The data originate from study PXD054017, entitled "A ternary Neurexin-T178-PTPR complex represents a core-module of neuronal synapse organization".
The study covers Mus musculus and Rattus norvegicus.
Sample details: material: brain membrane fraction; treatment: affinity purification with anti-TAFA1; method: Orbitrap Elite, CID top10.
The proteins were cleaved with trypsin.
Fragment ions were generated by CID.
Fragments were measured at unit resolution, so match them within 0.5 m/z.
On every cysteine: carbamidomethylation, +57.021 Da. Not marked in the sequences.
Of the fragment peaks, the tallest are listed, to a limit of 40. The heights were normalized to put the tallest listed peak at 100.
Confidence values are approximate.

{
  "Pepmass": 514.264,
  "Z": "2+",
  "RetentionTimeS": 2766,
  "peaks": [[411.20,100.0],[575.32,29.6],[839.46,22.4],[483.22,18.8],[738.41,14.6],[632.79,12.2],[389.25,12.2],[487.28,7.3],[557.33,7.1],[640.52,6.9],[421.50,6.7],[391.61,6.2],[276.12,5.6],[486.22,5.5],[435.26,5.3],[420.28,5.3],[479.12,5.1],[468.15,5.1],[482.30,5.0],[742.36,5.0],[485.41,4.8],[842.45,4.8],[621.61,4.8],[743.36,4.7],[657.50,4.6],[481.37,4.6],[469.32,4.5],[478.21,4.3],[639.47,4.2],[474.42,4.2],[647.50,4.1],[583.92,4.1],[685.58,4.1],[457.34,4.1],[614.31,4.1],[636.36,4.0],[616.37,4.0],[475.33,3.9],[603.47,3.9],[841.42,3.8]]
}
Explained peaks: {"276.12": "y2", "389.25": "y3", "411.20": "y6-H2O^2", "435.26": "b4-H2O", "557.33": "y4-H2O", "575.32": "y4", "738.41": "y5", "839.46": "y6"}
Putative peptide: TSTYWLTR - almost certain
Modified residues: none
Intensity explained: 53%
Backbone bonds with an ion: 5 of 7
Neutral mass: 1026.513 Da
Residues the ladder does not order: T1-S2, T7-R8